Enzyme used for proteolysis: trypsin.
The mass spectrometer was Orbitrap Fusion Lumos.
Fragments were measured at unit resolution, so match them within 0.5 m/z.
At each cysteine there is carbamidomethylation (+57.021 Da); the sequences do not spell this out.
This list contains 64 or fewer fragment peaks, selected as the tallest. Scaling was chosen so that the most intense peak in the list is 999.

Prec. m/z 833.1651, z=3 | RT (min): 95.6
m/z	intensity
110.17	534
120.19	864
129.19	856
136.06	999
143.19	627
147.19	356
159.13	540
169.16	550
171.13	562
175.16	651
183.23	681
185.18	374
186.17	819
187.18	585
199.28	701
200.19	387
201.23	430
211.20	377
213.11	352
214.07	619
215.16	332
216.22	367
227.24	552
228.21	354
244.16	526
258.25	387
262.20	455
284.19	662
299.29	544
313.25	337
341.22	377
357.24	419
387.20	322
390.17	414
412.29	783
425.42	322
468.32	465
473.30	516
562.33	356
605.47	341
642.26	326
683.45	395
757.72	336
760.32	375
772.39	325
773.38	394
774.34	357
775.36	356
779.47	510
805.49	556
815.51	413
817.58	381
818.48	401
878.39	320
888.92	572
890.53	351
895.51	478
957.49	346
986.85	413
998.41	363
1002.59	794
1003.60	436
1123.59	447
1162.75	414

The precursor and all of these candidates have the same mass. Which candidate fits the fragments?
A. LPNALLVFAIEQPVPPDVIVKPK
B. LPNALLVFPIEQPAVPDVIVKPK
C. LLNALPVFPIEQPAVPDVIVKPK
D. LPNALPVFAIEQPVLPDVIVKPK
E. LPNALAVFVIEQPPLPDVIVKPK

It is C, LLNALPVFPIEQPAVPDVIVKPK. Matched ions (b and y): 9 for A, 9 for B, 12 for C, 6 for D and 6 for E.

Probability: 0.99
Peaks accounted for:
120.19: imm. F
147.19: y1
199.28: a2
227.24: b2
244.16: y2
313.25: a3
341.22: b3
412.29: b4
683.45: y6
815.51: y15^2+
888.92: y16^2+
895.51: y8
957.49: b18^2+
1162.75: y11